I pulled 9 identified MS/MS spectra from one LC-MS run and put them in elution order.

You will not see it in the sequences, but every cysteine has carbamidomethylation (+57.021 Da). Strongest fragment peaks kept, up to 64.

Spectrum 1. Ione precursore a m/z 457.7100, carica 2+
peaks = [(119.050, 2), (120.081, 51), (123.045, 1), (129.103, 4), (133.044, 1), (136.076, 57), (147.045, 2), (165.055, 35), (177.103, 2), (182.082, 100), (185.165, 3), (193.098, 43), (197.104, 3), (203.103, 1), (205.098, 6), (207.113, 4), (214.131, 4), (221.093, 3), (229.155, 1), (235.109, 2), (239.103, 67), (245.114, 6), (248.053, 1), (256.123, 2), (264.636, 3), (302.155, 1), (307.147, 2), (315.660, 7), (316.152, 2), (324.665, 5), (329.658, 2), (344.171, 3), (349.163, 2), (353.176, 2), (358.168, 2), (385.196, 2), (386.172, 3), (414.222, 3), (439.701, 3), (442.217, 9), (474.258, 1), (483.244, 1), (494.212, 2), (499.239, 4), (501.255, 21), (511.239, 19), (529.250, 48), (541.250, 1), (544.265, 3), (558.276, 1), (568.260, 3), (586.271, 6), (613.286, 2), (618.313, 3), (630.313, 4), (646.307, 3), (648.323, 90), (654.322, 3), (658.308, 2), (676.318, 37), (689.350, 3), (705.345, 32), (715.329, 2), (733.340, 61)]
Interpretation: GRGGGGSFGY, very high
Elemental formula: C39H55N13O13
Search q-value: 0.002
Order taken from the database: G1-R2
Fragment assignments: 182.082 y1, 239.103 y2, 386.172 y3, 214.131 b2, 385.196 b5, 442.217 b6, 529.250 b7, 676.318 b8, 733.340 b9, 221.093 y2-H2O, 197.104 b2-NH3, 511.239 b7-H2O, 256.123 b7-H2O²⁺, 658.308 b8-H2O, 329.658 b8-H2O²⁺, 715.329 b9-H2O, 358.168 b9-H2O²⁺, 414.222 a6, 501.255 a7, 648.323 a8, 705.345 a9, 177.103 int(FG-CO), 205.098 int(FG), 207.113 int(SF-CO), 235.109 int(SF), 120.081 imm F, 136.076 imm Y

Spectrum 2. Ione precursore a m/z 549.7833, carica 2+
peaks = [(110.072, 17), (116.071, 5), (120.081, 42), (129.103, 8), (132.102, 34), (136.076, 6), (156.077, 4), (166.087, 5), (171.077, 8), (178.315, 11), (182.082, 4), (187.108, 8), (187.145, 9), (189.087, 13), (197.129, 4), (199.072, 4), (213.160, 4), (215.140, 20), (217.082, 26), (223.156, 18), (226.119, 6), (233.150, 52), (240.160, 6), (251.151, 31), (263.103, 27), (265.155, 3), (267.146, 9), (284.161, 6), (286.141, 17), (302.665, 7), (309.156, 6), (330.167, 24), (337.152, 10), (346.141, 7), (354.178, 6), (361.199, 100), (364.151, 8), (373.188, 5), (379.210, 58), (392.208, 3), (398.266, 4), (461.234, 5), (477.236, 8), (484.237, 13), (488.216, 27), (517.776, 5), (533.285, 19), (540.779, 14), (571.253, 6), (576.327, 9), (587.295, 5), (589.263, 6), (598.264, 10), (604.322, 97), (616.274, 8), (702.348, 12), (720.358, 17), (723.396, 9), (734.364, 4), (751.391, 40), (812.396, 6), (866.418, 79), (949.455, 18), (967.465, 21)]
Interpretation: HIQPGAFDTL, very high
Elemental formula: C50H75N13O15
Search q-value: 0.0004
Order taken from the database: H1-I2, P4-G5
Fragment assignments: 132.102 y1, 233.150 y2, 720.358 y7, 251.151 b2, 379.210 b3, 533.285 b5, 267.146 b5²⁺, 604.322 b6, 302.665 b6²⁺, 751.391 b7, 866.418 b8, 967.465 b9, 484.237 b9²⁺, 215.140 y2-H2O, 330.167 y3-H2O, 477.236 y4-H2O, 702.348 y7-H2O, 361.199 b3-H2O, 587.295 b6-NH3, 734.364 b7-NH3, 949.455 b9-H2O, 223.156 a2, 576.327 a6, 723.396 a7, 540.779 precursor-H2O²⁺, 189.087 int(DT-CO), 199.072 int(DT-H2O), 217.082 int(DT), 226.119 int(QP), 263.103 int(FD), 346.141 int(FDT-H2O), 354.178 int(QPGA), 364.151 int(FDT), 373.188 int(PGAF), 488.216 int(PGAFD), 589.263 int(PGAFDT), 110.072 imm H, 120.081 imm F

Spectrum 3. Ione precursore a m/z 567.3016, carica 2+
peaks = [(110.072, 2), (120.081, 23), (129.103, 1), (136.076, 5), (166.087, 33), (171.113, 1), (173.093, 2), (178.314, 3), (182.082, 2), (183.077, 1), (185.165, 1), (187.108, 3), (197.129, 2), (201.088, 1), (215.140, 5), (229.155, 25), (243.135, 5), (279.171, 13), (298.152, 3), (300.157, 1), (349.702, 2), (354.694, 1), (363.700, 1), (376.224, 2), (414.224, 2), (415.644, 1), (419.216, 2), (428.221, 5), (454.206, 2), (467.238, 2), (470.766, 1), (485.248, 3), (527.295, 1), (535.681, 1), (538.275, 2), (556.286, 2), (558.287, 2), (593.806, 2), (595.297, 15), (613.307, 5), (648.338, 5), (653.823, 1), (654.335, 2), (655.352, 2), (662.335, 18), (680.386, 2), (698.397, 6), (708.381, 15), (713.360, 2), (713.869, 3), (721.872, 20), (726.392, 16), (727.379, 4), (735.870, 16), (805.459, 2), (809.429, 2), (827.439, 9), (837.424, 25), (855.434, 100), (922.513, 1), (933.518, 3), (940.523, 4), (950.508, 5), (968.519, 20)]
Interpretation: EAQRAGIEIF, very high
Elemental formula: C50H80N14O16
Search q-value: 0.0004
Order taken from the database: E1-A2
Fragment assignments: 166.087 y1, 279.171 y2, 805.459 y7, 933.518 y8, 201.088 b2, 485.248 b4, 556.286 b5, 613.307 b6, 726.392 b7, 363.700 b7²⁺, 855.434 b8, 428.221 b8²⁺, 968.519 b9, 183.077 b2-H2O, 467.238 b4-H2O, 538.275 b5-H2O, 595.297 b6-H2O, 298.152 b6-H2O²⁺, 708.381 b7-H2O, 354.694 b7-H2O²⁺, 837.424 b8-H2O, 419.216 b8-H2O²⁺, 950.508 b9-H2O, 173.093 a2, 698.397 a7, 827.439 a8, 940.523 a9, 171.113 int(GI), 215.140 int(IE-CO), 243.135 int(IE), 300.157 int(GIE), 120.081 imm F

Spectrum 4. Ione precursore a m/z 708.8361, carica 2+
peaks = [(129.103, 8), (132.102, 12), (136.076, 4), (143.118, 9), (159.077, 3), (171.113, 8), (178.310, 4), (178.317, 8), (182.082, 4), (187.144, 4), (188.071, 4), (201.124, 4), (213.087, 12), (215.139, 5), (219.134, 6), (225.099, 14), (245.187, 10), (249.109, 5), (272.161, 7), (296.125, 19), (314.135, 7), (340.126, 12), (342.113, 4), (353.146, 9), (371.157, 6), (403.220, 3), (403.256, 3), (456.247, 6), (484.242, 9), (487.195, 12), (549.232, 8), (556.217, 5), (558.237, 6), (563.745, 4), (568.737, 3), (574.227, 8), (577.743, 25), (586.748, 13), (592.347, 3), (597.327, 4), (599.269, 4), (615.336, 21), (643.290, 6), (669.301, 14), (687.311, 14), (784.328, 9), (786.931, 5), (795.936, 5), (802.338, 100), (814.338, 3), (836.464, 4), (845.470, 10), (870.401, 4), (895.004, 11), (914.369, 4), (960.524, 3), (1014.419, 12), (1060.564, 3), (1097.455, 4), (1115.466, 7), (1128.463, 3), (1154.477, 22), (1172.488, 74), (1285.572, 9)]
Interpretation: SHN(deam)FSLDPDTGLL, very high
Elemental formula: C62H93N15O23
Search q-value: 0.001
Order taken from the database: S1-H2, P8-D9
Fragment assignments: 132.102 y1, 245.187 y2, 403.256 y4, 615.336 y6, 225.099 b2, 340.126 b3, 487.195 b4, 574.227 b5, 687.311 b6, 802.338 b7, 1014.419 b9, 1115.466 b10, 558.237 b10²⁺, 1172.488 b11, 586.748 b11²⁺, 1285.572 b12, 643.290 b12²⁺, 597.327 y6-H2O, 556.217 b5-H2O, 669.301 b6-H2O, 784.328 b7-H2O, 1097.455 b10-H2O, 549.232 b10-H2O²⁺, 1154.477 b11-H2O, 577.743 b11-H2O²⁺, 143.118 int(GL-CO), 159.077 int(TG), 171.113 int(GL), 201.124 int(SL), 213.087 int(DP), 272.161 int(TGL), 296.125 int(PDT-H2O), 314.135 int(PDT), 371.157 int(PDTG), 484.242 int(PDTGL)

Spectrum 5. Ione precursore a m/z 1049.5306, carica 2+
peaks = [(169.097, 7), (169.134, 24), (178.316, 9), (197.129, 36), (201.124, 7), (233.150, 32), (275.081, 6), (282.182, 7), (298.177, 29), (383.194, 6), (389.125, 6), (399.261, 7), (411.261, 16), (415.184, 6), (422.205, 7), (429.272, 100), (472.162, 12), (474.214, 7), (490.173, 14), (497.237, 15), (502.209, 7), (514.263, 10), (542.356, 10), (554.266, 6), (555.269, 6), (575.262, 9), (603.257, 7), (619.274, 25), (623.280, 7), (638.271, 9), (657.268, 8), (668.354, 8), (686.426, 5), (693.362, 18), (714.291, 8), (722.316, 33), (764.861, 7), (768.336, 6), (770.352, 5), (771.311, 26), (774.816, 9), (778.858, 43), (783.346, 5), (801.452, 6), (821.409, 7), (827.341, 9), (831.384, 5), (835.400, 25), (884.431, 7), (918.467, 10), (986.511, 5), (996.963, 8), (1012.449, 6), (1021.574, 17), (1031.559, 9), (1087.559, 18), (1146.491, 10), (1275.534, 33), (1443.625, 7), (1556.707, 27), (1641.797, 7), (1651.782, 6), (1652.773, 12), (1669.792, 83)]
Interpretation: CKVEHESFEEPALIPVTL, high
Elemental formula: C94H148N22O30S
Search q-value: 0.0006
Order taken from the database: C1-E6, S7-E9, P11-A12, P15-V16, T17-L18
Fragment assignments: 233.150 y2, 429.272 y4, 542.356 y5, 783.346 b6, 1146.491 b9, 1275.534 b10, 638.271 b10²⁺, 1443.625 b12, 722.316 b12²⁺, 1556.707 b13, 778.858 b13²⁺, 1669.792 b14, 835.400 b14²⁺, 411.261 y4-H2O, 770.352 b13-NH3²⁺, 1651.782 b14-H2O, 1652.773 b14-NH3, 1641.797 a14, 169.097 int(PA), 169.134 int(PV-CO), 197.129 int(PV), 201.124 int(VT), 282.182 int(PAL), 298.177 int(PVT)

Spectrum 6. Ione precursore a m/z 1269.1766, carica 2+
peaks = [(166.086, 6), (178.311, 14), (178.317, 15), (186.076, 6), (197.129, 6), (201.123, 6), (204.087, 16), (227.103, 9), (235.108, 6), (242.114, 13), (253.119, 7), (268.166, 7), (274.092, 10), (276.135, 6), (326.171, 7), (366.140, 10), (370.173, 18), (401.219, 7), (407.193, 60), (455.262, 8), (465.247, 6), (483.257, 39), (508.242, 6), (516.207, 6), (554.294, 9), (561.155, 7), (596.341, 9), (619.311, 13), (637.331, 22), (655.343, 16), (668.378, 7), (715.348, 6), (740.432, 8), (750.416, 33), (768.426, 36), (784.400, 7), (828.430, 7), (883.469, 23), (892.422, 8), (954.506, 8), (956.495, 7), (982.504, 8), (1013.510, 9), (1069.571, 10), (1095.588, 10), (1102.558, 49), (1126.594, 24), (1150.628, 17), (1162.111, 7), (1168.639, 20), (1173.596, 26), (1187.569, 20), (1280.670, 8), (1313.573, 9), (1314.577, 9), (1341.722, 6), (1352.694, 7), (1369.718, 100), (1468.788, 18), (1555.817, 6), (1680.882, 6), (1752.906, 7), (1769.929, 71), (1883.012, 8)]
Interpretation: LTAPGSQLPGFVPVAPICTDKINAA, high
Elemental formula: C114H185N29O34S
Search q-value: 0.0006
Order taken from the database: L1-T2, P4-Q7, P9-F11, P13-V14, P16-I17, C18-A25
Fragment assignments: 892.422 y8, 1102.558 y10, 1173.596 y11, 1369.718 y13, 1468.788 y14, 1769.929 y17, 1883.012 y18, 1126.594 y22²⁺, 1162.111 y23²⁺, 655.343 b7, 768.426 b8, 1069.571 b11, 1168.639 b12, 1352.694 y13-NH3, 828.430 y16-NH3²⁺, 1752.906 y17-NH3, 197.129 b2-H2O, 268.166 b3-H2O, 637.331 b7-H2O, 750.416 b8-H2O, 1150.628 b12-H2O, 740.432 a8, 242.114 int(PGS), 370.173 int(PGSQ), 401.219 int(PGFV), 483.257 int(PGSQL), 715.348 int(PICTDK)

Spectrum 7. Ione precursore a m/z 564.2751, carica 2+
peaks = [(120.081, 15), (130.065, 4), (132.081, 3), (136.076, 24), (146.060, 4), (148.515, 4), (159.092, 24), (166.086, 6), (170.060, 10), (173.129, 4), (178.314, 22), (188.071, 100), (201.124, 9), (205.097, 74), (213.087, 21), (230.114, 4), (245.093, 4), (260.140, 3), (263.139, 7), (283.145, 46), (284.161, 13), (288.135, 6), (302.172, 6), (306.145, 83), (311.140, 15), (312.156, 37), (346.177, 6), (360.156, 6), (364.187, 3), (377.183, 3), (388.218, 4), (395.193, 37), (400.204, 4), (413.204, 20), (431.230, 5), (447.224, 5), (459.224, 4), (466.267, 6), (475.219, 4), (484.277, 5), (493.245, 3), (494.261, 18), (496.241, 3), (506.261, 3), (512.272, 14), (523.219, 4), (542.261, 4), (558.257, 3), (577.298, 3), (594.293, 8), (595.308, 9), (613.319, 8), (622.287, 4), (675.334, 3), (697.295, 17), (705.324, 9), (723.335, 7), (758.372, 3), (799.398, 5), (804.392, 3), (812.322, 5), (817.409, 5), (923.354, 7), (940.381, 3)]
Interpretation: YFPDVTVTW, very high
Elemental formula: C56H74N10O15
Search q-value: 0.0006
Order taken from the database: Y1-F2, P3-D4
Fragment assignments: 205.097 y1, 306.145 y2, 506.261 y4, 817.409 y7, 311.140 b2, 523.219 b4, 622.287 b5, 723.335 b6, 288.135 y2-H2O, 799.398 y7-H2O, 705.324 b6-H2O, 804.392 b7-H2O, 283.145 a2, 594.293 a5, 173.129 int(VT-CO), 201.124 int(VT), 213.087 int(PD), 284.161 int(TVT-H2O), 302.172 int(TVT), 312.156 int(PDV), 360.156 int(FPD), 413.204 int(PDVT), 459.224 int(FPDV), 512.272 int(PDVTV), 613.319 int(PDVTVT), 120.081 imm F, 136.076 imm Y, 159.092 imm W

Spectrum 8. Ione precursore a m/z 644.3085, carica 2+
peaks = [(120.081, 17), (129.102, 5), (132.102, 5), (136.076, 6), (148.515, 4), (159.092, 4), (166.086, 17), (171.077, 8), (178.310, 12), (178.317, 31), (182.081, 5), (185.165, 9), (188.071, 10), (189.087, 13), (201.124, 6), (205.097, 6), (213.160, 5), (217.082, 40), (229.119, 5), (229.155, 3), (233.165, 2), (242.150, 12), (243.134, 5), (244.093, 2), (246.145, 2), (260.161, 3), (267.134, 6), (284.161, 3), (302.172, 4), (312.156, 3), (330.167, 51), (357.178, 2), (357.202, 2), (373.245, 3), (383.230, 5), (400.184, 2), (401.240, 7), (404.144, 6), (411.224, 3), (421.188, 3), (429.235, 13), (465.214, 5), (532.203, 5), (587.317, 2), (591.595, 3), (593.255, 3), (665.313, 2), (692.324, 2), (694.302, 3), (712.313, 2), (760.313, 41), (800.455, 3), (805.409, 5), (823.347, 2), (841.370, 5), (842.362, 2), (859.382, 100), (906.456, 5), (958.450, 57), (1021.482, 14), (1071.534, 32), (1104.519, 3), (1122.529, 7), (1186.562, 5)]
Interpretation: TDLVVDLQDTF with a sodium ion in place of a proton (+21.982 Da); the site is not settled, high
Fragment assignments: 166.086 y1, 267.134 y2, 404.144 y3, 532.203 y4, 760.313 y6, 859.382 y7, 958.450 y8, 1071.534 y9, 1186.562 y10, 217.082 b2, 330.167 b3, 429.235 b4, 1021.482 b9, 1122.529 b10, 841.370 y7-H2O, 842.362 y7-NH3, 312.156 b3-H2O, 411.224 b4-H2O, 1104.519 b10-H2O, 189.087 a2, 302.172 a3, 401.240 a4, 185.165 int(LV-CO), 201.124 int(DL-CO), 213.160 int(LV), 229.119 int(DL), 242.150 int(LQ), 357.178 int(DLQ), 120.081 imm F

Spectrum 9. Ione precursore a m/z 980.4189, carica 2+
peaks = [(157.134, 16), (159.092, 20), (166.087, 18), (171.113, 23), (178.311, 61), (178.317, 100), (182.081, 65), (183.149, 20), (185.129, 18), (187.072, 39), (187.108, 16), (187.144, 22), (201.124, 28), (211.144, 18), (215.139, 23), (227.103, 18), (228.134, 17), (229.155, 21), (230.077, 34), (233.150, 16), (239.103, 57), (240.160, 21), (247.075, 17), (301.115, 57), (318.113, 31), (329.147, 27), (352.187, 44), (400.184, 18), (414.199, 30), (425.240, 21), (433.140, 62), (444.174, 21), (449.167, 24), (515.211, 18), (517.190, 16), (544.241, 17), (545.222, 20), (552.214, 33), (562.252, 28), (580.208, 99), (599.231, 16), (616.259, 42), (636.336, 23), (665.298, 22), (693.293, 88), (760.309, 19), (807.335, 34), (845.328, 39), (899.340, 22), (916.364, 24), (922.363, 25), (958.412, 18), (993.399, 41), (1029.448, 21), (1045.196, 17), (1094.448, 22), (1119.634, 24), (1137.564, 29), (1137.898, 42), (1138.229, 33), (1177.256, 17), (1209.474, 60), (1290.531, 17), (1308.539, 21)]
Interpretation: DAMDFINDATDVNDALGY, very high
Elemental formula: C83H122N20O33S
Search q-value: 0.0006
Order taken from the database: D1-A2, N13-A15
Fragment assignments: 182.081 y1, 239.103 y2, 352.187 y3, 187.072 b2, 318.113 b3, 433.140 b4, 580.208 b5, 693.293 b6, 807.335 b7, 922.363 b8, 993.399 b9, 1094.448 b10, 1209.474 b11, 1308.539 b12, 1290.531 b12-H2O, 552.214 a5, 665.298 a6, 301.115 int(NDA), 329.147 int(DVN), 400.184 int(VNDA), 414.199 int(INDA), 444.174 int(DVND)

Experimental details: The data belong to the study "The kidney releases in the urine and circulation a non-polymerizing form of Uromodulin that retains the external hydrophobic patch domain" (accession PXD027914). The sample was prepared from Homo sapiens. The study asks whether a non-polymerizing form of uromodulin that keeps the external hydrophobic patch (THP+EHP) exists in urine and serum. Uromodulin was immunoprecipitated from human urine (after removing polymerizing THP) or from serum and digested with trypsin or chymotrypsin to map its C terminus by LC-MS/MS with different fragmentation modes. Experimental condition: method: Orbitrap Fusion Lumos, chymotrypsin digest, EThcD. The digestion used chymotrypsin. Fragmentation by HCD.